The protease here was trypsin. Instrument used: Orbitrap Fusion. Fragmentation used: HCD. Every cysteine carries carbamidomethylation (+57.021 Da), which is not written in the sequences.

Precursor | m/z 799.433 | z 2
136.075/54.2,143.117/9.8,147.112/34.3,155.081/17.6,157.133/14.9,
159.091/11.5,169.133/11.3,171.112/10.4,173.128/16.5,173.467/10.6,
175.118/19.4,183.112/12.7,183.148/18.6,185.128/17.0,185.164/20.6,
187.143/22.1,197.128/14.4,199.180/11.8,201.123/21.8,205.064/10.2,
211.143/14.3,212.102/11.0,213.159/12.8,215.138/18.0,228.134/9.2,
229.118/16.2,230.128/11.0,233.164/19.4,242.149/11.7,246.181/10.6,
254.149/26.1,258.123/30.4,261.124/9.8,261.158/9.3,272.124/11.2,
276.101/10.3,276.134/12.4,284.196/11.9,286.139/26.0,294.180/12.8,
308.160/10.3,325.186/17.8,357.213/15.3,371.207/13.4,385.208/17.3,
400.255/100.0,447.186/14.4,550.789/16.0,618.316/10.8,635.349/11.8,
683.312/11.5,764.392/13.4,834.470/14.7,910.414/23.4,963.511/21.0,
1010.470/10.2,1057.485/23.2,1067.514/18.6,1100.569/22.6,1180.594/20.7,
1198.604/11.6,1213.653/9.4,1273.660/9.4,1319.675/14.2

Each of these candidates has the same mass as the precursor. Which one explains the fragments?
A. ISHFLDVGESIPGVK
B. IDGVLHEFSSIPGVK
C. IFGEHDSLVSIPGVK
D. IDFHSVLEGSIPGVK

Candidate B, IDGVLHEFSSIPGVK.

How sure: 99%
Annotated peaks: {"y1 +K": 147.112, "y2 +V": 246.181, "y4 +PG": 400.255, "y8": 834.470, "y9 +E": 963.511, "y10 +H": 1100.569, "y10²⁺": 550.789, "y11 +L": 1213.653, "b2 +ID": 229.118, "b3 +G": 286.139, "b4 +V": 385.208, "b6 +LH": 635.349, "b7 +E": 764.392, "b11": 1198.604, "b10-H2O": 1067.514, "b11-H2O": 1180.594, "a2": 201.123, "a4": 357.213, "internal PGV": 254.149, "internal DGV": 272.124}